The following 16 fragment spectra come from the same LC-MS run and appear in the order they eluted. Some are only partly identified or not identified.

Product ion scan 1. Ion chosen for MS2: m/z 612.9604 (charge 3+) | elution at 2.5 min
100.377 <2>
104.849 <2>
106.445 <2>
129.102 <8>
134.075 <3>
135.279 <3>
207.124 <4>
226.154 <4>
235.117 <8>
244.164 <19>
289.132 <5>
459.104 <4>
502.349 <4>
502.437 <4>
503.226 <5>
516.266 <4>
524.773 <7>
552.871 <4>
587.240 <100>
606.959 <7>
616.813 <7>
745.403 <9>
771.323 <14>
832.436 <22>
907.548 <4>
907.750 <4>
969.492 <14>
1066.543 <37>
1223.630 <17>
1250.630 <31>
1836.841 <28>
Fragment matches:
244.164: y2 +PK
745.403: y7
832.436: y8 +S
969.492: y9 +H
1066.543: y10 +P
1250.630: y12 +PS
587.240: b5
771.323: b7 +PS
503.226: b9^2 +PH
129.102: y1-H2O
226.154: y2-H2O
524.773: y10-H2O^2
616.813: y12-H2O^2
606.959: precursor-H2O^3
207.124: int(PH-CO)
235.117: int(PH)
289.132: int(C(cam)K)
Ranked matches: {"REEGDPSPHSGGVC(cam)KPK": "90%"}
Chemical formula: C75H121N25O27S | Order not shown by the fragments: R1-D5, P6-S7, G11-K15, P16-K17

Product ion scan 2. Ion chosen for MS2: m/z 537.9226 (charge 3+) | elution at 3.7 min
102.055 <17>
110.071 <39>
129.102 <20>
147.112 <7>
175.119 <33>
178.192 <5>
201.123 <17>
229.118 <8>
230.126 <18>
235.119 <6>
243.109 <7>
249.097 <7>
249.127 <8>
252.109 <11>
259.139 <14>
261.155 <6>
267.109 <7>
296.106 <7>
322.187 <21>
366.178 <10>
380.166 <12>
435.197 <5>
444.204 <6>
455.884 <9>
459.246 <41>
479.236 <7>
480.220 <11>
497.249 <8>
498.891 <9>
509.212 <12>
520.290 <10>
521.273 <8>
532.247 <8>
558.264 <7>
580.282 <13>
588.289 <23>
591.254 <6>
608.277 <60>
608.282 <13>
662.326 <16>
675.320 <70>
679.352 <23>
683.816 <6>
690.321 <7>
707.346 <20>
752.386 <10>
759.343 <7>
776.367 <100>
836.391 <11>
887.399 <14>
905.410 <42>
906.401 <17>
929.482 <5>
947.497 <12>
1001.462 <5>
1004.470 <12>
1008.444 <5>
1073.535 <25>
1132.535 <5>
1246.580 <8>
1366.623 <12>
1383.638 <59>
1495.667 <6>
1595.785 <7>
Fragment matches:
175.119: y1 +R
322.187: y2 +F
459.246: y3 +H
230.126: y3^2
588.289: y4 +E
675.320: y5 +S
776.367: y6 +T
905.410: y7 +E
1004.470: y8 +V
1132.535: y9 +Q
1246.580: y10 +N
1383.638: y11 +H
229.118: b2 +VE
366.178: b3 +H
480.220: b4 +N
608.277: b5 +Q
707.346: b6 +V
836.391: b7 +E
759.343: y6-NH3
887.399: y7-H2O
444.204: y7-H2O^2
558.264: y9-NH3^2
1366.623: y11-NH3
683.816: y11-NH3^2
591.254: b5-NH3
690.321: b6-NH3
201.123: a2
580.282: a5
679.352: a6
532.247: precursor-NH3^3
243.109: int(NQ)
249.097: int(EH-H2O)
252.109: int(HN)
267.109: int(EH)
380.166: int(HNQ)
479.236: int(HNQV)
509.212: int(EHNQ)
102.055: E immonium
110.071: H immonium
Ranked matches: {"VEHNQVETSEHFR": "99%"}
Chemical formula: C68H102N22O24 | Order not shown by the fragments: V1-E2

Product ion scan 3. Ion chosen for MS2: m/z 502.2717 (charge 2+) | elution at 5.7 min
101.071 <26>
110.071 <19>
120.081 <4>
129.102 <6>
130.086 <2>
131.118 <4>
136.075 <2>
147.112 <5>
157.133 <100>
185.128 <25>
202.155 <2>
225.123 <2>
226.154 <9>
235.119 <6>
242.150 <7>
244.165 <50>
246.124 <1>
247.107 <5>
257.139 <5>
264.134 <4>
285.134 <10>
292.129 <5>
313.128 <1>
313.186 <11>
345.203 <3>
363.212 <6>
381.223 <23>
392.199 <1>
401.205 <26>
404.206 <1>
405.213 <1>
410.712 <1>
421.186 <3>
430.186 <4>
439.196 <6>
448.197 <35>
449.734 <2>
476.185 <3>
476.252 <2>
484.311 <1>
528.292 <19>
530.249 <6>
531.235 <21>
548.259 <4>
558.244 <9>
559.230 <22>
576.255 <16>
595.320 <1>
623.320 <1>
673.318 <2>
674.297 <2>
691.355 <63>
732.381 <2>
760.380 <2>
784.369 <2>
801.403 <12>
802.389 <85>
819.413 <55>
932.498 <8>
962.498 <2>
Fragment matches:
147.112: y1 +K
244.165: y2 +P
381.223: y3 +H
528.292: y4 +F
691.355: y5 +Y
819.413: y6 +Q
932.498: y7 +L
185.128: b2 +AL
313.186: b3 +Q
476.252: b4 +Y
623.320: b5 +F
760.380: b6 +H
129.102: y1-H2O
130.086: y1-NH3
226.154: y2-H2O
363.212: y3-H2O
802.389: y6-NH3
157.133: a2
595.320: a5
732.381: a6
235.119: int(HP)
242.150: int(LQ)
257.139: int(FH-CO)
264.134: int(QY-CO)
285.134: int(FH)
292.129: int(QY)
405.213: int(LQY)
439.196: int(QYF)
448.197: int(YFH)
576.255: int(QYFH)
101.071: Q immonium
110.071: H immonium
120.081: F immonium
136.075: Y immonium
Ranked matches: {"ALQYFHPK": "99%"}
Chemical formula: C49H70N12O11 | Order not shown by the fragments: none

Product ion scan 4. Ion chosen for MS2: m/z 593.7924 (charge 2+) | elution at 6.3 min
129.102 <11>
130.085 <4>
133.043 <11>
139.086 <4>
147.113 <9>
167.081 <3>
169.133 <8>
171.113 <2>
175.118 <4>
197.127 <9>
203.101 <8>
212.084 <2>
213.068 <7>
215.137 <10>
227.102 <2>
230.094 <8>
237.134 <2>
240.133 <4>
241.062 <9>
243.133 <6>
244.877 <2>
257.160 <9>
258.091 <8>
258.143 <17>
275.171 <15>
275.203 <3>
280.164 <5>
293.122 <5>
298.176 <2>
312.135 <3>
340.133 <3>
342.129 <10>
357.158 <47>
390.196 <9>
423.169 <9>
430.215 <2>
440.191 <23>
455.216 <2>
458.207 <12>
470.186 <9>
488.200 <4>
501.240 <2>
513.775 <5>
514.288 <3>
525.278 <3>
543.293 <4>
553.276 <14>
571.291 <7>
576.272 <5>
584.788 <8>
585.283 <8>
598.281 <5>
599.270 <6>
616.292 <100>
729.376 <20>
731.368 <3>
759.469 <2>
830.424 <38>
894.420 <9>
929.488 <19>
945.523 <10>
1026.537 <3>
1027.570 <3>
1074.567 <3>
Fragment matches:
147.113: y1 +K
275.171: y2 +Q
390.196: y3 +D
616.292: y5 +PE
729.376: y6 +I
830.424: y7 +T
929.488: y8 +V
1026.537: y9 +P
513.775: y9^2
258.091: b2 +C(cam)P
357.158: b3 +V
458.207: b4 +T
571.291: b5 +I
129.102: y1-H2O
130.085: y1-NH3
257.160: y2-H2O
258.143: y2-NH3
598.281: y5-H2O
599.270: y5-NH3
440.191: b4-H2O
553.276: b5-H2O
133.043: a1
230.094: a2
543.293: a5
584.788: precursor-H2O^2
585.283: precursor-NH3^2
169.133: int(PV-CO)
197.127: int(PV)
215.137: int(TI)
227.102: int(PE)
280.164: int(PVT-H2O)
298.176: int(PVT)
342.129: int(PED)
470.186: int(PEDQ)
Ranked matches: {"C(cam)PVTIPEDQK": "99%"}
Chemical formula: C50H83N13O18S | Order not shown by the fragments: P6-E7

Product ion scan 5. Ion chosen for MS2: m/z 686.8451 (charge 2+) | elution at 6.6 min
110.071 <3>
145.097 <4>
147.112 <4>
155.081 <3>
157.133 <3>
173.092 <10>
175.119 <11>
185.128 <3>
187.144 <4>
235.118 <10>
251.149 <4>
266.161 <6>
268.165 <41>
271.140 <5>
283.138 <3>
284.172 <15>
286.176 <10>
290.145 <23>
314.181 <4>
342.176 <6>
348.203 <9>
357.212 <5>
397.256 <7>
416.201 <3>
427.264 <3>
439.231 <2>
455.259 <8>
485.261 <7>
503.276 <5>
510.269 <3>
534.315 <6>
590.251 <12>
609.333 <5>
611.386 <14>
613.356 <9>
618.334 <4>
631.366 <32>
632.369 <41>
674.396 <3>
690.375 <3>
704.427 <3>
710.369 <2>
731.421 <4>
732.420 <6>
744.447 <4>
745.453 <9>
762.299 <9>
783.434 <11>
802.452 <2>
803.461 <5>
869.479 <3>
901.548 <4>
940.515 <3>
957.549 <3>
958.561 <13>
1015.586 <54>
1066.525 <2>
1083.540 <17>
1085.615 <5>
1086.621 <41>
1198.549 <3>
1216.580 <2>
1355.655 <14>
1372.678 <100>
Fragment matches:
175.119: y1 +R
290.145: y2 +D
590.251: y6
762.299: y8 +GD
1216.580: y12
611.386: b5
783.434: b7 +GD
1083.540: b11
1372.678: precursor
Ranked matches: {"RLLIDGDGAGDDR": "90%"}
Chemical formula: C55H93N19O22 | Order not shown by the fragments: L2-D5, G6-D7, G8-D11

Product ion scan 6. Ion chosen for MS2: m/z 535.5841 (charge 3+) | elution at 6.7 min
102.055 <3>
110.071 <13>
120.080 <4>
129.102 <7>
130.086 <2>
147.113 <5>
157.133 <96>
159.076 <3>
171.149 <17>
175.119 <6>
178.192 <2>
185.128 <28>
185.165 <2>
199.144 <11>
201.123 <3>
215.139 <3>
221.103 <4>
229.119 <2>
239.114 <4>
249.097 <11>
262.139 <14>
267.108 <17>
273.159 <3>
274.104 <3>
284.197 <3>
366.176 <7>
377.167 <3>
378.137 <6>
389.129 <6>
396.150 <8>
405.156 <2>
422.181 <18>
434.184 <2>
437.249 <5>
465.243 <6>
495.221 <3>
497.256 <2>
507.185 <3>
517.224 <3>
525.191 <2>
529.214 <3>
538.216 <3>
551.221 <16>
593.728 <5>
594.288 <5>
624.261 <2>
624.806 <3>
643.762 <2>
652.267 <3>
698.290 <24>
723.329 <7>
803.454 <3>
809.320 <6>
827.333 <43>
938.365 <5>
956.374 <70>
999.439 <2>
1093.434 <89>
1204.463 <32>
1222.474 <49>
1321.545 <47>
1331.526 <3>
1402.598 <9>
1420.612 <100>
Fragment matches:
175.119: y1 +R
422.181: y3 +SC(cam)
551.221: y4 +E
698.290: y5 +F
827.333: y6 +E
956.374: y7 +E
1093.434: y8 +H
1222.474: y9 +E
1321.545: y10 +V
1420.612: y11 +V
185.128: b2 +AI
284.197: b3 +V
405.156: y3-NH3
267.108: y4-H2O^2
809.320: y6-H2O
938.365: y7-H2O
538.216: y8-H2O^2
1204.463: y9-H2O
652.267: y10-H2O^2
1402.598: y11-H2O
157.133: a2
171.149: int(VV-CO)
199.144: int(VV)
201.123: int(VE-CO)
229.119: int(VE)
366.176: int(VEH)
378.137: int(EHE-H2O)
396.150: int(EHE)
465.243: int(VVEH)
495.221: int(VEHE)
525.191: int(EHEE)
102.055: E immonium
110.071: H immonium
120.080: F immonium
Ranked matches: {"AIVVEHEEFESC(cam)R": "99%"}
Chemical formula: C68H105N19O24S | Order not shown by the fragments: A1-I2, S11-C12

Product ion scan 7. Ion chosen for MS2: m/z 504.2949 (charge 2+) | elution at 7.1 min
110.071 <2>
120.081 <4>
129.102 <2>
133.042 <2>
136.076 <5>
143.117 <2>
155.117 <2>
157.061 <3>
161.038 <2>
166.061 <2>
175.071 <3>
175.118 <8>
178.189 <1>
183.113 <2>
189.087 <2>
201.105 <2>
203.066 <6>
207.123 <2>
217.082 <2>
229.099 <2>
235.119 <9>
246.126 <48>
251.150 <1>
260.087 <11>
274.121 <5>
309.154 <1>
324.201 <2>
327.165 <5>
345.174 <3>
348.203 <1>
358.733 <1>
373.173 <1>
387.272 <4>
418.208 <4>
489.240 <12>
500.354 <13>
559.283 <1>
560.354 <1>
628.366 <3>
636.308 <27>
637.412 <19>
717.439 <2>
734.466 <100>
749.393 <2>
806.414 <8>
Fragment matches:
175.118: y1 +R
387.272: y3 +IV
500.354: y4 +I
637.412: y5 +H
734.466: y6 +P
274.121: b2 +C(cam)I
717.439: y6-NH3
133.042: a1
246.126: a2
207.123: int(PH-CO)
235.119: int(PH)
251.150: int(HI)
348.203: int(IPH)
560.354: int(PHIIV)
110.071: H immonium
Ranked matches: {"C(cam)IPHIIVR": "99%"}
Chemical formula: C45H78N14O10S | Order not shown by the fragments: C1-I2, I6-V7
Further peaks fit a co-eluting peptide: SDGLFAQDR, charge 2, m/z 504.74; its peaks: b2 203.066, b3 260.087, b4 373.173, y4 489.240, y5 636.308, y6 749.393, y7 806.414

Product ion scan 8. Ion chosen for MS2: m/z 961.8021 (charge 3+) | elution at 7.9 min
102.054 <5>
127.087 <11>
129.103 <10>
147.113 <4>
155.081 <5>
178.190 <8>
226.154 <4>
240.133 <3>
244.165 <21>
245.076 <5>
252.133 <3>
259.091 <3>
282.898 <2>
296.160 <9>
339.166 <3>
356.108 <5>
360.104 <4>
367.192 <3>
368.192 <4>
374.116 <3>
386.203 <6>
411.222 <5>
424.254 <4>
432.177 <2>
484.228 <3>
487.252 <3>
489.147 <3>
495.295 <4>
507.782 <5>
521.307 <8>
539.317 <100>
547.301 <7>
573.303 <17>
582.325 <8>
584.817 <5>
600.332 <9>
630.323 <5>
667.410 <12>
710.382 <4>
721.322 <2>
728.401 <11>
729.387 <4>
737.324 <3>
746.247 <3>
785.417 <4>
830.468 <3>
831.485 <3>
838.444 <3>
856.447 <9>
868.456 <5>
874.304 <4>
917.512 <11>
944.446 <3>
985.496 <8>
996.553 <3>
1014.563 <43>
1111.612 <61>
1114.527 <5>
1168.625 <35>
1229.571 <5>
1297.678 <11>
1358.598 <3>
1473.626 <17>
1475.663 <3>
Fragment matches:
147.113: y1 +K
244.165: y2 +P
539.317: y5 +PPT
667.410: y6 +K
830.468: y7 +Y
917.512: y8 +S
1014.563: y9 +P
507.782: y9^2
1111.612: y10 +P
1168.625: y11 +G
584.817: y11^2
1297.678: y12 +E
386.203: b3 +KEQ
487.252: b4 +T
600.332: b5 +L
728.401: b6 +Q
785.417: b7 +G
856.447: b8 +A
985.496: b9 +E
1114.527: b10 +E
1229.571: b11 +D
1358.598: b12 +E
1473.626: b13 +D
737.324: b13^2
129.103: y1-H2O
226.154: y2-H2O
424.254: y4-H2O
521.307: y5-H2O
996.553: y9-H2O
547.301: y10-H2O^2
240.133: b2-H2O
368.192: b3-H2O
582.325: b5-H2O
710.382: b6-H2O
838.444: b8-H2O
127.087: int(GP-CO)
155.081: int(GP)
245.076: int(ED)
252.133: int(GPP)
259.091: int(EE)
296.160: int(PPT)
339.166: int(GPPS)
356.108: int(EED-H2O)
360.104: int(DED)
374.116: int(EED)
489.147: int(EDED)
573.303: int(PPSYK)
102.054: E immonium
Ranked matches: {"KEQTLQGAEEDEDLEGPPSYKPPTPK": "99%"}
Chemical formula: C125H195N31O47 | Order not shown by the fragments: K1-Q3, P22-T24

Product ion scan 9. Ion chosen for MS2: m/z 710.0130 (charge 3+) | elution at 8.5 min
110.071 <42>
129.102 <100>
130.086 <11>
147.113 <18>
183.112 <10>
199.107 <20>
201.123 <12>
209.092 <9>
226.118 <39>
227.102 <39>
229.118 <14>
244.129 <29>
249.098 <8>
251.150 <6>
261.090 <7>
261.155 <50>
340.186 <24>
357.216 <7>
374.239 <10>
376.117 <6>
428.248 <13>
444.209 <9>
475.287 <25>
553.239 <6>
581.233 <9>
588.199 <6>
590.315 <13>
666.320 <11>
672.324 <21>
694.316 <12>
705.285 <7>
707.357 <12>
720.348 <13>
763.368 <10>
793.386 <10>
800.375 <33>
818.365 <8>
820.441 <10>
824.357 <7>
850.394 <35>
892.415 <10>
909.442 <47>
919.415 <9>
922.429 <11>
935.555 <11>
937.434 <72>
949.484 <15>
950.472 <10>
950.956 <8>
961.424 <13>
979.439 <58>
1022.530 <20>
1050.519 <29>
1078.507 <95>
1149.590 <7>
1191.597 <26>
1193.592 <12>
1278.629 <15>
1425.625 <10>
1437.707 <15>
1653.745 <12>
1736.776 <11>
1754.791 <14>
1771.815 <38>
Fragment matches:
147.113: y1 +K
261.155: y2 +N
374.239: y3 +L
475.287: y4 +T
590.315: y5 +D
850.394: y7 +ME
979.439: y8 +E
1078.507: y9 +V
1191.597: y10 +L
1771.815: y15
229.118: b2 +LD
357.216: b3 +K
428.248: b4 +A
672.324: b6 +ED
800.375: b7 +Q
937.434: b8 +H
1050.519: b9 +L
1149.590: b10 +V
1278.629: b11 +E
1653.745: b14 +MED
1754.791: b15 +T
129.102: y1-H2O
130.086: y1-NH3
244.129: y2-NH3
961.424: y8-H2O
720.348: y12-NH3^2
340.186: b3-NH3
919.415: b8-H2O
818.365: b14-H2O^2
1736.776: b15-H2O
201.123: a2
909.442: a8
1022.530: a9
251.150: int(HL)
261.090: int(EM)
376.117: int(MED)
444.209: int(DKAE)
110.071: H immonium
Ranked matches: {"LDKAEDQHLVEMEDTLNK": "99%"}
Chemical formula: C89H146N24O34S | Order not shown by the fragments: L1-D2, E5-D6, M12-E13

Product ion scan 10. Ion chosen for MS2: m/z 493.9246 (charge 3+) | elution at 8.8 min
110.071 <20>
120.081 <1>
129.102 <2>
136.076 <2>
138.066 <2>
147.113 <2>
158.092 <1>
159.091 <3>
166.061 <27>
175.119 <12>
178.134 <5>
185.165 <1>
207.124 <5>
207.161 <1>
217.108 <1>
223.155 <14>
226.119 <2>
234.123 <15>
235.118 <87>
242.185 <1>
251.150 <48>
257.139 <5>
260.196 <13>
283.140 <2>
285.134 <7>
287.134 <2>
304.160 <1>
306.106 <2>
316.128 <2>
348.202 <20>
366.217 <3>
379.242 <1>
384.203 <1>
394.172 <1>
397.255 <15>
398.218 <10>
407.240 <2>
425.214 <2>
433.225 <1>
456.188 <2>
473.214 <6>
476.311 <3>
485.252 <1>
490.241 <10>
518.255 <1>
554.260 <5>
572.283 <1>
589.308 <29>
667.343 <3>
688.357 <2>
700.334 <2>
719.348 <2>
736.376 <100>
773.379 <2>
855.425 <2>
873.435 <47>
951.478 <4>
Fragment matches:
175.119: y1 +R
425.214: y3 +SY
554.260: y4 +E
667.343: y5 +L
251.150: b2 +IH
485.252: b4 +AY
572.283: b5 +S
700.334: b6 +Q
158.092: y1-NH3
234.123: b4-H2O^2
223.155: a2
110.071: H immonium
136.076: Y immonium
Ranked matches: {"IHAYSQLLESYR": "99%"}
Chemical formula: C67H102N18O20 | Order not shown by the fragments: I1-H2, A3-Y4, S10-Y11
Further peaks fit a co-eluting peptide: LHFVWER, charge 2, m/z 493.76; its peaks: y2 304.160, b3 398.218, y3 490.241, y4 589.308, y5 736.376, y6 873.435

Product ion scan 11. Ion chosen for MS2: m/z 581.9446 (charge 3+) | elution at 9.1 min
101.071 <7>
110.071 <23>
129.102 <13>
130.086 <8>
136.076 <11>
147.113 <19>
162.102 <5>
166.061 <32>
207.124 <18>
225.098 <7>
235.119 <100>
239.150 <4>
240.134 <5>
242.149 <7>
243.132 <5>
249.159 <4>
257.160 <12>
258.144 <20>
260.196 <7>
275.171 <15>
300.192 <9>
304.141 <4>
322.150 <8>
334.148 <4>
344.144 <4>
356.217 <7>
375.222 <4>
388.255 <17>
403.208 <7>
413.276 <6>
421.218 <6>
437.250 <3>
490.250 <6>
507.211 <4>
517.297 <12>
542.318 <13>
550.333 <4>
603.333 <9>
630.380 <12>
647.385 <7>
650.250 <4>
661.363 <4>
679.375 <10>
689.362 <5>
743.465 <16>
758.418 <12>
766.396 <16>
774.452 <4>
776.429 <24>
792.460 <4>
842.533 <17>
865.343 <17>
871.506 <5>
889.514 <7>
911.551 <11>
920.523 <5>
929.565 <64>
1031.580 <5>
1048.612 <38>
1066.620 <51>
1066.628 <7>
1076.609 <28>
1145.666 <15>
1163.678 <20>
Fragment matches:
147.113: y1 +K
260.196: y2 +L
375.222: y3 +D
490.250: y4 +D
603.333: y5 +L
766.396: y6 +Y
865.343: b8
129.102: y1-H2O
130.086: y1-NH3
101.071: Q immonium
110.071: H immonium
136.076: Y immonium
Ranked matches: {"SQHQGPDDIYLDDLK": "90%"}
Chemical formula: C75H114N20O28 | Order not shown by the fragments: S1-D8

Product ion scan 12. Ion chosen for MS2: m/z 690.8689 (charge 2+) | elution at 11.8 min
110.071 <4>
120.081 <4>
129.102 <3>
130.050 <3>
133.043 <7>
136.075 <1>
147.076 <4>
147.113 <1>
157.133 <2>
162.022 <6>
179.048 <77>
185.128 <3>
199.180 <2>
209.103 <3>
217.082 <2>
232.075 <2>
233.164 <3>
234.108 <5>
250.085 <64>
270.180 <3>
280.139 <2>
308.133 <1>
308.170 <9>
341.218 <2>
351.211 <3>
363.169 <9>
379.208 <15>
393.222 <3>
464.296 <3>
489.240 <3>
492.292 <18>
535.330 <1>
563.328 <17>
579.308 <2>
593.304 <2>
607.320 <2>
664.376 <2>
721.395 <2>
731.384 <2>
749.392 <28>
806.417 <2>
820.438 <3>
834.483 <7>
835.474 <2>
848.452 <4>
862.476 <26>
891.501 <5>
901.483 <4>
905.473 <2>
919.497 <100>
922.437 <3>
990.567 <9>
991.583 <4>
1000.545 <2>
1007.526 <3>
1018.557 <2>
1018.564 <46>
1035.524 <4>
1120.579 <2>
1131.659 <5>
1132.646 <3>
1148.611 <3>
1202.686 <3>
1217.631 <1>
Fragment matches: none made
Ranked matches: no reliable match

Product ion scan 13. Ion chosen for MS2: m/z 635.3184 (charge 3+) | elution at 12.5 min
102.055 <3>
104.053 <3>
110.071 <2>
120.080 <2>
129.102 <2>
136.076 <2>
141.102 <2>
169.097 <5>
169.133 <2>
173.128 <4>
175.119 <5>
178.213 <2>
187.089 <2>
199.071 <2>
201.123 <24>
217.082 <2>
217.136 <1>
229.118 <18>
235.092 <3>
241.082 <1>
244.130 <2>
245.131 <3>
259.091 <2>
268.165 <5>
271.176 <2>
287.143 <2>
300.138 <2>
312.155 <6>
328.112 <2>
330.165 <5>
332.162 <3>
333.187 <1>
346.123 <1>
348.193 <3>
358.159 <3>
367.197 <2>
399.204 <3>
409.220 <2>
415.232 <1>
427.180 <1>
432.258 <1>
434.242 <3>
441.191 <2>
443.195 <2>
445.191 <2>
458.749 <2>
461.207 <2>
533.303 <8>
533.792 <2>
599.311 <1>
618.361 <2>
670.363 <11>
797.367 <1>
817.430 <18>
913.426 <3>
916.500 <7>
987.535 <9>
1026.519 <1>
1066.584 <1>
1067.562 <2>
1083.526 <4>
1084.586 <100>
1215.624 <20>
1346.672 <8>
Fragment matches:
175.119: y1 +R
333.187: y3 +AS
432.258: y4 +V
533.303: y5 +T
670.363: y6 +H
817.430: y7 +F
409.220: y7^2
916.500: y8 +V
458.749: y8^2
987.535: y9 +A
1084.586: y10 +P
1215.624: y11 +M
1346.672: y12 +M
229.118: b2 +VE
358.159: b3 +E
445.191: b4 +S
415.232: y4-NH3
1066.584: y10-H2O
1067.562: y10-NH3
533.792: y10-H2O^2
599.311: y11-H2O^2
427.180: b4-H2O
201.123: a2
330.165: a3
141.102: int(PA-CO)
169.097: int(PA)
199.071: int(ES-H2O)
217.082: int(ES)
217.136: int(LM-CO)
241.082: int(EE-H2O)
245.131: int(LM)
259.091: int(EE)
268.165: int(PAV)
300.138: int(MPA)
328.112: int(EES-H2O)
332.162: int(SLM)
346.123: int(EES)
399.204: int(MPAV)
461.207: int(ESLM)
102.055: E immonium
104.053: M immonium
110.071: H immonium
120.080: F immonium
Ranked matches: {"VEESLMMPAVFHTVASR": "99%"}
Chemical formula: C83H134N22O25S2 | Order not shown by the fragments: V1-E2, A15-S16

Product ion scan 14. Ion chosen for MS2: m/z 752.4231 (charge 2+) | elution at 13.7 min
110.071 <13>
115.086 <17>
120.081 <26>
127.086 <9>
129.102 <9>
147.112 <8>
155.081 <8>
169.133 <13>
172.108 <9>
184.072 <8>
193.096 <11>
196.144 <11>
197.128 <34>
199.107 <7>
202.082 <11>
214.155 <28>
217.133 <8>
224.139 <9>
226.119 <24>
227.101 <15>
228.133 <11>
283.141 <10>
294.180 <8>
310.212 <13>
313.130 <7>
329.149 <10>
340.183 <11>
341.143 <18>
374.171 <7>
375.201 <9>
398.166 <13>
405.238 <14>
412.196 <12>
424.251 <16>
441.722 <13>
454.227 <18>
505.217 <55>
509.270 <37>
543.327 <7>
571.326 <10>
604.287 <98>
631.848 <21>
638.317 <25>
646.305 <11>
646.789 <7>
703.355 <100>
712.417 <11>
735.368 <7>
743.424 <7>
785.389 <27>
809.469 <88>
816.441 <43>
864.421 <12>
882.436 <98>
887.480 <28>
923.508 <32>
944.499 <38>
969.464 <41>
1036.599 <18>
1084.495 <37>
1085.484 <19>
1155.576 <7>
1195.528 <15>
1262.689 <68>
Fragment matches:
712.417: y6
809.469: y7 +P
405.238: y7^2
923.508: y8 +N
1036.599: y9 +L
1262.689: y11 +PE
631.848: y11^2
224.139: b2-H2O
214.155: a2
294.180: int(PPV)
310.212: int(PVL)
340.183: int(LPE)
454.227: int(PELN)
Ranked matches: {"QLPELNPPVLMPR": "90%"}
Chemical formula: C68H114N18O18S | Order not shown by the fragments: Q1-L2, P3-E4, P8-R13

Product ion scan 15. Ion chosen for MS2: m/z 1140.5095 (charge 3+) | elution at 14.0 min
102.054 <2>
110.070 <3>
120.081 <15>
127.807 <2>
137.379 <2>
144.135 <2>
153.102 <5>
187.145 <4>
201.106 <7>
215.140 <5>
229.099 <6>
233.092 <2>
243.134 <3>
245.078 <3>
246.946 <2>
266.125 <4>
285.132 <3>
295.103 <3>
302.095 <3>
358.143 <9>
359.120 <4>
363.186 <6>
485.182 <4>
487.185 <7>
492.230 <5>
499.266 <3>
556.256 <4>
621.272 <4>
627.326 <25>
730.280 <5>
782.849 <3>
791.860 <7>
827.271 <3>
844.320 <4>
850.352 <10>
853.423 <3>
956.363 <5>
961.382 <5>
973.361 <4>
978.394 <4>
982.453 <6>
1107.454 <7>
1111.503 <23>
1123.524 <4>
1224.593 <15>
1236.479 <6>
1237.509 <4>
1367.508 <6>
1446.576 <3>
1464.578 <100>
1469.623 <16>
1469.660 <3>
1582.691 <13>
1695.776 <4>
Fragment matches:
363.186: y3 +SEK
492.230: y4 +E
621.272: y5 +E
850.352: y7 +DN
978.394: y8 +Q
1107.454: y9 +E
1236.479: y10 +E
1367.508: y11 +M
1464.578: y12 +P
215.140: b2 +TL
499.266: b4 +FH
627.326: b5 +Q
853.423: b7 +PE
982.453: b8 +E
1111.503: b9 +E
556.256: b9^2
1224.593: b10 +I
1582.691: b14
791.860: b14^2
1695.776: b15 +L
961.382: y8-NH3
1446.576: y12-H2O
782.849: b14-H2O^2
187.145: a2
201.106: int(PM-CO)
229.099: int(PM)
243.134: int(EI)
245.078: int(ED)
266.125: int(HQ)
358.143: int(PME)
359.120: int(DNE)
487.185: int(PMEE)
102.054: E immonium
110.070: H immonium
120.081: F immonium
Ranked matches: {"TLFHQPEEEIEDGGLFIPMEEQDNEESEK": "99%"}
Chemical formula: C147H219N35O57S | Order not shown by the fragments: T1-L2, F3-H4, P6-E7, E11-G14, F16-I17, D23-N24, S27-K29

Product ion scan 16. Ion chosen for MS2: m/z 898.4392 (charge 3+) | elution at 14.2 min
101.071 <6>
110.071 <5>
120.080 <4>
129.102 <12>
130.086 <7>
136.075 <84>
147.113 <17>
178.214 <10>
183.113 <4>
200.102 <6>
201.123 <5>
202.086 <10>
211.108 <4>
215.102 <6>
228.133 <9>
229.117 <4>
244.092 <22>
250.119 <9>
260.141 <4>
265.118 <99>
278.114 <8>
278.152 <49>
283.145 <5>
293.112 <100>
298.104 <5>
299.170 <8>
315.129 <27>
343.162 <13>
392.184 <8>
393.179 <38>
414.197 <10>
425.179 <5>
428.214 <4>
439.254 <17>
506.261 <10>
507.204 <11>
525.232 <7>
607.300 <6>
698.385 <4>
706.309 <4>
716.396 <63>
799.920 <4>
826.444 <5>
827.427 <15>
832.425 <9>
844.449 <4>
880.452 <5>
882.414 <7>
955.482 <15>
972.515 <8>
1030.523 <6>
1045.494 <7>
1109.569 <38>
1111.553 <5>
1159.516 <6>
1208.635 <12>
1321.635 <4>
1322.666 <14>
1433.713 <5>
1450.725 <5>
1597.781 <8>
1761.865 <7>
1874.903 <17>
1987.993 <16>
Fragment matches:
147.113: y1 +K
278.152: y2 +M
393.179: y3 +D
506.261: y4 +L
716.396: y6 +PL
844.449: y7 +Q
972.515: y8 +Q
1109.569: y9 +H
1208.635: y10 +V
1322.666: y11 +N
1450.725: y12 +Q
1597.781: y13 +F
1874.903: y15 +NY
1987.993: y16 +L
293.112: b2 +YE
392.184: b3 +V
507.204: b4 +D
706.309: b6 +QA
129.102: y1-H2O
130.086: y1-NH3
260.141: y2-H2O
698.385: y6-H2O
826.444: y7-H2O
827.427: y7-NH3
955.482: y8-NH3
1433.713: y12-NH3
265.118: a2
200.102: int(QA)
201.123: int(EV-CO)
211.108: int(EV-H2O)
215.102: int(VD)
228.133: int(LN)
229.117: int(EV)
244.092: int(DQ)
250.119: int(NY-CO)
278.114: int(NY)
299.170: int(ALN)
315.129: int(DQA)
343.162: int(VDQ)
414.197: int(VDQA)
425.179: int(NYF)
428.214: int(DQAL)
439.254: int(PLLD)
101.071: Q immonium
110.071: H immonium
120.080: F immonium
136.075: Y immonium
Ranked matches: {"YEVDQALNYFQNVHQQPLLDMK": "99%"}
Chemical formula: C121H181N31O37S | Order not shown by the fragments: Y1-E2, Q5-A6, N8-Y9, P17-L18

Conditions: The peptides result from digestion with trypsin. Which instrument? Orbitrap Fusion Lumos.